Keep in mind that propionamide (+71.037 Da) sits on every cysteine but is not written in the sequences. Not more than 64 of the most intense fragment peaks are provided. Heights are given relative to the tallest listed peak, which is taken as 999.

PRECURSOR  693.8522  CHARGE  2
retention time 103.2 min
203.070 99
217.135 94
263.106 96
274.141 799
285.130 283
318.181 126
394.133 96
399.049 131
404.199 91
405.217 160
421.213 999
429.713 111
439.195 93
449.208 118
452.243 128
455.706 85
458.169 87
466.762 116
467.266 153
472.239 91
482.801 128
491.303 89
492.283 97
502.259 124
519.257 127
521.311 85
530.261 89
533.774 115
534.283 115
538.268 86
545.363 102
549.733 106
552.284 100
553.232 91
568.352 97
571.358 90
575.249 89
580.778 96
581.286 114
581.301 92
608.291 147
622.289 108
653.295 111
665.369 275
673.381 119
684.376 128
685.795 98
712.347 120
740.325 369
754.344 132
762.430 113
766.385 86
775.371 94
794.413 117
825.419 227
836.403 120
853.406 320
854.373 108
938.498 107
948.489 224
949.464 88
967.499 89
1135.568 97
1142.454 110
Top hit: DSVFSGFLIFPSA (99%)
Chemical formula: C67H95N13O19
Monoisotopic mass: 1385.6867 Da
Intensity explained: 40%
Backbone bonds with an ion: 6 of 12
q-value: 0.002
Source protein: Complement C1q subcomponent subunit A (C1QA, P02745)
Precursor neutral mass: 1385.690 Da
Specificity: one end was not made by the enzyme
Order taken from the database: D1-S2, V3-F4, S5-F7, P11-A13
Ions assigned: b2 (203.07), y3 (274.14), internal GFL (318.18), internal SGFL (405.22), y4 (421.21), b4 (449.21), internal FLIF (521.31), y5 (534.28), b6-H2O (575.25), b7 (740.33), a8 (825.42), b8 (853.41), y9 (938.50), b9-H2O (948.49)

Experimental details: Taxon: Homo sapiens. Peptides were produced with trypsin as the protease. MS instrument: timsTOF Pro.